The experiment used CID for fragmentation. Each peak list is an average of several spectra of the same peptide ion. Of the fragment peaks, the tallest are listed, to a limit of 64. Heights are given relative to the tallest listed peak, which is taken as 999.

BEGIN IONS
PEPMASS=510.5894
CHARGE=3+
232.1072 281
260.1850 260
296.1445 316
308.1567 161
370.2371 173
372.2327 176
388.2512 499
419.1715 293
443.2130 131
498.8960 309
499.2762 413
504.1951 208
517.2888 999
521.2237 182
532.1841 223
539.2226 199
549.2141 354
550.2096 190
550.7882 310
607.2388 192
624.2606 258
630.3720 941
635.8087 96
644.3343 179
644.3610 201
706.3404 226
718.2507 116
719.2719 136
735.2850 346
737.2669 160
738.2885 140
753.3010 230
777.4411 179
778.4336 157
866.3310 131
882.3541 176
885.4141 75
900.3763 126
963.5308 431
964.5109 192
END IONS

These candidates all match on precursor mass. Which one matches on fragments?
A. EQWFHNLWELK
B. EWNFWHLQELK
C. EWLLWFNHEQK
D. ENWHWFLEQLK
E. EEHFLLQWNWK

Choice D, ENWHWFLEQLK.

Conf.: 0.99
Ions assigned: 260.1850 = y(2), 370.2371 = y(3)-H2O, 388.2512 = y(3), 499.2762 = y(4)-H2O, 517.2888 = y(4), 549.2141 = b(4)-H2O, 550.2096 = b(4)-NH3, 550.7882 = y(8) 2+, 624.2606 = NWHW internal, 630.3720 = y(5), 735.2850 = b(5)-H2O, 753.3010 = b(5), 777.4411 = y(6), 778.4336 = y(6) isotope, 882.3541 = b(6)-H2O, 900.3763 = b(6), 963.5308 = y(7)